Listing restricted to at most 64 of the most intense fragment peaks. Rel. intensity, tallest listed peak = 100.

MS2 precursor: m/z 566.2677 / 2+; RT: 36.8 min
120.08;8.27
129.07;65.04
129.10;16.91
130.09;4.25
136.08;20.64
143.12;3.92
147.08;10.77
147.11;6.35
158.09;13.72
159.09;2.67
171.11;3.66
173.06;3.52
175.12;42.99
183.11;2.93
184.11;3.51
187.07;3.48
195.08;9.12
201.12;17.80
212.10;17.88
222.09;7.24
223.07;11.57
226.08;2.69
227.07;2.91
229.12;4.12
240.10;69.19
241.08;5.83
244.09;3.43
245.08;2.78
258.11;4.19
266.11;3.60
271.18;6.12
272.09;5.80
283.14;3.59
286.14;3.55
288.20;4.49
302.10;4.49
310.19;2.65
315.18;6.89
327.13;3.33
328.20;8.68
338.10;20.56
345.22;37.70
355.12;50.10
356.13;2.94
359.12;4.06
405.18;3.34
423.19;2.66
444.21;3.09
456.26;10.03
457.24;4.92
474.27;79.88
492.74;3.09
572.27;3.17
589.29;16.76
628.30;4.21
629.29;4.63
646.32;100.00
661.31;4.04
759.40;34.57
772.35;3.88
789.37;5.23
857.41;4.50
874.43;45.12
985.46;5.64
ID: EQDLGDEGLR
Est. probability: 99%
Next best: none in contention
PTMs: none
Molecular formula: C45H74N14O20
Calculated monoisotopic mass: 1130.5204 Da
Precursor error: +0.4 ppm
Bonds covered: 8 of 9
Taxon: Treponema denticola
Order taken from the database: E1-Q2
Identified fragments: int(LG-CO) (143.12) | y1-NH3 (158.09) | int(LG) (171.11) | int(GD) (173.06) | y1 (175.12) | int(EG) (187.07) | int(DL-CO) (201.12) | int(DE-H2O) (227.07) | int(DL) (229.12) | b2-H2O (240.10) | b2-NH3 (241.08) | int(QD) (244.09) | int(DE) (245.08) | b2 (258.11) | y2-NH3 (271.18) | int(DLG) (286.14) | y2 (288.20) | int(GDE) (302.10) | y3-NH3 (328.20) | y3 (345.22) | b3-H2O (355.12) | int(GDEG) (359.12) | y4-H2O (456.26) | y4-NH3 (457.24) | y4 (474.27) | y9-H2O++ (492.74) | y5-NH3 (572.27) | y5 (589.29) | y6-H2O (628.30) | y6-NH3 (629.29) | y6 (646.32) | y7 (759.40) | y8-NH3 (857.41) | y8 (874.43) | y9-NH3 (985.46)

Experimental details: Species of origin: Treponema denticola ATCC 35405. Sample details: strain: ATCC 35405. Proteins were digested with trypsin. Mass spectrometer: Q Exactive. Fragmentation method: HCD.